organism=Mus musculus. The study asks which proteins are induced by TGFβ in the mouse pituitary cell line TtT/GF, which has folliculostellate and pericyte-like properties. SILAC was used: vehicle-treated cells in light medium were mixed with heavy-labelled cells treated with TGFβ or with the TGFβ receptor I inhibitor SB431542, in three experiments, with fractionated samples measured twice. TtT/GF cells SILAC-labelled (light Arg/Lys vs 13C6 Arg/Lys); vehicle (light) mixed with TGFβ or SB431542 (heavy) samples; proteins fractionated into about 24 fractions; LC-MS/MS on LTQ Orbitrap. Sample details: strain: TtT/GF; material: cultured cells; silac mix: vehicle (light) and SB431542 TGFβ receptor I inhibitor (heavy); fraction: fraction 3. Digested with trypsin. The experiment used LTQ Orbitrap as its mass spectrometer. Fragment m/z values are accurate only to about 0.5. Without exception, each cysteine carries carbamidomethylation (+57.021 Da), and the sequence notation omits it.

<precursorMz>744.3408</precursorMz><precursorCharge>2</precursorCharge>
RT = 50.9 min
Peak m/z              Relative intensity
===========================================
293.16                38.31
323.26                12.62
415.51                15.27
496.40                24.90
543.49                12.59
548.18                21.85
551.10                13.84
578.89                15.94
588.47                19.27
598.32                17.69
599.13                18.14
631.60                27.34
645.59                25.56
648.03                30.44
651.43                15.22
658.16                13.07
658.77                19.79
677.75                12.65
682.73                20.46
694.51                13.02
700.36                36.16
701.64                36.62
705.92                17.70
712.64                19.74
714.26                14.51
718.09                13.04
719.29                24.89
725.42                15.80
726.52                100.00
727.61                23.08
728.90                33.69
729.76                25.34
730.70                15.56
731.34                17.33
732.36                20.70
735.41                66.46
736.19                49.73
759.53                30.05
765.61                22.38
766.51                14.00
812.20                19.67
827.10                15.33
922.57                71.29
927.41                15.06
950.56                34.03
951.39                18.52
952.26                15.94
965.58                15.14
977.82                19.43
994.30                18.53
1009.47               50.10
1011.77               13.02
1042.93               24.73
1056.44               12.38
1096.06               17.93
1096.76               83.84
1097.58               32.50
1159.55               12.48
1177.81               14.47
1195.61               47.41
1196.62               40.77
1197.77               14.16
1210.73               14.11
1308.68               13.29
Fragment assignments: y(3)+ at 415.51, y(4)+ at 543.49, y(5)+ at 658.16, y(6)+ at 759.53, y(7)+ at 922.57, y(8)+ at 1009.47, y(9)+ at 1096.76, y(10)+ at 1195.61, y(10)++ at 598.32, b(2)+ at 293.16, b(5)-H2O+ at 548.18, b(8)-H2O+ at 927.41, b(9)-NH3+ at 1056.44, prec-H2O++ at 735.41, y(9)+ M+1 at 1097.58, y(10)+ M+1 at 1196.62
First choice: YEVSSYTDQFSR(+6) (0.99)
Modified residues: a heavy SILAC label on R12; Elemental formula: C59[13C]6H92N16O24; Precursor mass error: -0.1 ppm; Bond coverage: 8 of 11; Species: Mus musculus; Observed mass: 1486.667 Da